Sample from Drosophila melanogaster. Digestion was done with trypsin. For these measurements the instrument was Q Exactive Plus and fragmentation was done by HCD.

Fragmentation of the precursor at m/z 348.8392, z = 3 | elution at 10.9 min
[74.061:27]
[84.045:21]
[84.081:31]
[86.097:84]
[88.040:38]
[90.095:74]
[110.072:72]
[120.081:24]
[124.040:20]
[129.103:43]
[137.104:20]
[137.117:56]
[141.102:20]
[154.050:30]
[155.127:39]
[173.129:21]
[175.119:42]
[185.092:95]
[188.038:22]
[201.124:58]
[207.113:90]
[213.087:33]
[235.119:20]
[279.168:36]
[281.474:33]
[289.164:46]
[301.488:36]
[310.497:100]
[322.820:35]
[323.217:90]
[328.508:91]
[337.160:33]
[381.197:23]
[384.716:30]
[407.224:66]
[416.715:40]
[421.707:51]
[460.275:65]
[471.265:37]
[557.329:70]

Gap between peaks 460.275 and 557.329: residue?
A difference of 97.054 is observed; it matches proline (P), residue mass 97.053.

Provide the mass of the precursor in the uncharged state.
The neutral mass is 1043.496 Da, from (m/z − 1.00728) × 3.

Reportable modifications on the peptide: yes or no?
Yes, specifically oxidation on M5 and a heavy SILAC label on K10.

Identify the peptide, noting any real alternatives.
DPAGM[Oxidation]PHPAK[Label:13C(6)15N(2)] (very strong, 99%)

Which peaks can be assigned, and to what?
- a1, 88.040
- Imm-H, 110.072
- y1-H2O, 137.117
- y1, 155.127
- a2, 185.092
- b2, 213.087
- y5 2+, 279.168
- y9 3+, 310.497
- y3, 323.217
- y7 2+, 381.197
- y8-CH4SO 2+, 384.716
- y8 2+, 416.715
- y4, 460.275
- y5, 557.329